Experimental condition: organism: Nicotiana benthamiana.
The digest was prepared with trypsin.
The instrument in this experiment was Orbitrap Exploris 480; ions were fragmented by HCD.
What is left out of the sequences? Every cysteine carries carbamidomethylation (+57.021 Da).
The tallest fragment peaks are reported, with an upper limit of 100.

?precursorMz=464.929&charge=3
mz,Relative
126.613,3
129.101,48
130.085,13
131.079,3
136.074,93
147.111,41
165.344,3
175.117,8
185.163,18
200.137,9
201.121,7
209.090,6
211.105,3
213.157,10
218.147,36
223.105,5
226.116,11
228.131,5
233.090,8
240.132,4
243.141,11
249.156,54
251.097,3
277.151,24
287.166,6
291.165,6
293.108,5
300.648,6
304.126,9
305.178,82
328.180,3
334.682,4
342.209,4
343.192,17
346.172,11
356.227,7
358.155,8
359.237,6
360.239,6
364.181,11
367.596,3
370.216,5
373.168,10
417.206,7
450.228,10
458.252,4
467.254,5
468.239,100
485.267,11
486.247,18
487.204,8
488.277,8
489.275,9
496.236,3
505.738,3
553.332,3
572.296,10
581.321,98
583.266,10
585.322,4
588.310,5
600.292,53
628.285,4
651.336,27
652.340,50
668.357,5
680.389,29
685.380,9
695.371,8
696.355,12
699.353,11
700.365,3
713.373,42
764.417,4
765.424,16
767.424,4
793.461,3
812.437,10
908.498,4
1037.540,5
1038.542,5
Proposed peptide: LNKEDIVLYSAK 0.50; or LNKEDLVLYSAK 0.50
Neutral mass: 1391.765 Da
Marked peaks for the first candidate: {"147.111": "y1", "218.147": "y2", "305.178": "y3", "468.239": "y4", "581.321": "y5", "291.165": "y5²⁺", "680.389": "y6", "908.498": "y8", "1037.540": "y9", "228.131": "b2", "356.227": "b3", "485.267": "b4", "600.292": "b5", "300.648": "b5²⁺", "713.373": "b6", "812.437": "b7", "588.310": "b10²⁺", "129.101": "y1-H2O", "130.085": "y1-NH3", "201.121": "y2-NH3", "287.166": "y3-H2O", "450.228": "y4-H2O", "211.105": "b2-NH3", "467.254": "b4-H2O", "583.266": "b5-NH3", "200.137": "a2", "572.296": "a5", "685.380": "a6", "185.163": "IV-CO internal", "213.157": "IV internal", "223.105": "YS-CO internal", "233.090": "YS-H2O internal", "243.141": "NK internal", "249.156": "LY-CO internal", "251.097": "YS internal", "277.151": "LY internal", "328.180": "DIV internal", "346.172": "LYS-H2O internal", "358.155": "EDI internal", "364.181": "LYS internal", "373.168": "KED internal", "486.247": "KEDI internal", "136.074": "imm Y", "1038.542": "y9+i"}